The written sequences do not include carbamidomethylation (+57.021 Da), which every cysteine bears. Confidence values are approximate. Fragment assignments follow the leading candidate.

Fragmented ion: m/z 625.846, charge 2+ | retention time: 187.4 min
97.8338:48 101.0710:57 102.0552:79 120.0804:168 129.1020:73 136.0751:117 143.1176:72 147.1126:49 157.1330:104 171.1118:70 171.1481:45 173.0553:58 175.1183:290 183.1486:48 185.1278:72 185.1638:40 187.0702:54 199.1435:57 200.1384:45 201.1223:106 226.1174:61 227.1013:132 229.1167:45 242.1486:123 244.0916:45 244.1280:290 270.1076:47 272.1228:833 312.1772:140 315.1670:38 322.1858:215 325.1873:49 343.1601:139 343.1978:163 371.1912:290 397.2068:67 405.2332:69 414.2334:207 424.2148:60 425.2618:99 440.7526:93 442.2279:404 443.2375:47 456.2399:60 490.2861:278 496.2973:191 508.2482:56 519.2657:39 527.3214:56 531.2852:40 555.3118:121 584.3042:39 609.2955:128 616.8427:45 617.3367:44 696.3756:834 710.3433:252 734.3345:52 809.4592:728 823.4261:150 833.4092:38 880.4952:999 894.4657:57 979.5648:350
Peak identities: 175.12 = y1 +R; 312.18 = y2 +H; 425.26 = y3 +L; 496.30 = y4 +A; 696.38 = y6 +AE; 809.46 = y7 +L; 405.23 = y7++; 880.50 = y8 +A; 440.75 = y8++; 979.56 = y9 +V; 490.29 = y9++; 173.06 = b2 +N(deam)G; 272.12 = b3 +V; 371.19 = b4 +V; 442.23 = b5 +A; 555.31 = b6 +L; 424.21 = b5-H2O; 244.13 = a3; 343.20 = a4; 414.23 = a5; 616.84 = prec-H2O++; 617.34 = prec-NH3++; 143.12 = internal VA-CO; 157.13 = internal AL-CO; 171.11 = internal VA; 171.15 = internal VV-CO; 185.13 = internal AL; 199.14 = internal VV; 322.19 = internal ALH; 102.06 = Imm-E
Top hit: N(deam)GVVALAEALHR
Confidence: high
Formula: C54H91N17O17 | Cleavages seen: 9 of 11 | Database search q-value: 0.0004 | Measured neutral mass: 1249.677 Da

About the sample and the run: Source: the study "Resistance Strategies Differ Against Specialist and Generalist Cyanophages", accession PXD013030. Sample conditions: organism: Synechococcus; treatment: cyanophage infection. The sample was digested using trypsin. Note that the data were acquired on Q Exactive with HCD fragmentation.